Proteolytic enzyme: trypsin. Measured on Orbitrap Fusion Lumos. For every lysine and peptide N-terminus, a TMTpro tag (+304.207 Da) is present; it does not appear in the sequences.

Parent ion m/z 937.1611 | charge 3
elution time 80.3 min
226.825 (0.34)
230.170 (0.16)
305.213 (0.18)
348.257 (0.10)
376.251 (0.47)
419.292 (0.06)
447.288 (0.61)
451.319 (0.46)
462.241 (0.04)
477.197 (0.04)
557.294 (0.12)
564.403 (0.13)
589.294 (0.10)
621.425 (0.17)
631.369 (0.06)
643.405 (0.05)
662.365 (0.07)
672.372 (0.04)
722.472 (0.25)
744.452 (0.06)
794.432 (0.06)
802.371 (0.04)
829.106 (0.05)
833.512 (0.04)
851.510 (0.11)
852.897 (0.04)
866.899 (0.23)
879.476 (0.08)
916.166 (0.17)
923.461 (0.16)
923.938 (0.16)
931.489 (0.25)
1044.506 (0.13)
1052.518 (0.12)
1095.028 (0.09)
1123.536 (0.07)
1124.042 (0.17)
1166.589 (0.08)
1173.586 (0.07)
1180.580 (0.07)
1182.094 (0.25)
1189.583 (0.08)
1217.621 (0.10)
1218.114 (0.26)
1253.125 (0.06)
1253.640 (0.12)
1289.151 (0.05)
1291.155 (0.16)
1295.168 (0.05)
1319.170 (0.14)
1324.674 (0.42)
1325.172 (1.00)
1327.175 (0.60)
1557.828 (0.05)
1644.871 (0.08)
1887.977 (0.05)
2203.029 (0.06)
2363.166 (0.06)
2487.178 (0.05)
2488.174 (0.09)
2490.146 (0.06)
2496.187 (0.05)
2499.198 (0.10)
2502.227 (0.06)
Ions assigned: [(451.319, "y1 +K"), (564.403, "y2 +I"), (621.425, "y3 +G"), (722.472, "y4 +T"), (851.510, "y5 +E"), (1557.828, "y11"), (1644.871, "y12 +S"), (879.476, "y13^2+ +L"), (2363.166, "y18"), (1182.094, "y18^2+"), (1217.621, "y19^2+ +A"), (376.251, "b1 +A"), (447.288, "b2 +A"), (631.369, "b4 +PS"), (794.432, "b5 +Y"), (1052.518, "b7 +EE"), (833.512, "y5-H2O"), (1173.586, "y18-NH3^2+"), (348.257, "a1"), (419.292, "a2"), (931.489, "precursor-NH3^3+"), (477.197, "internal-PSYE"), (305.213, "intact tag"), (1218.114, "y19^2+ M+1")]
Possible sequences: {"AAPSYEELSNSQELLETGIK and a sodium ion in place of a proton (+21.982 Da), position not fixed by the fragments": "good"}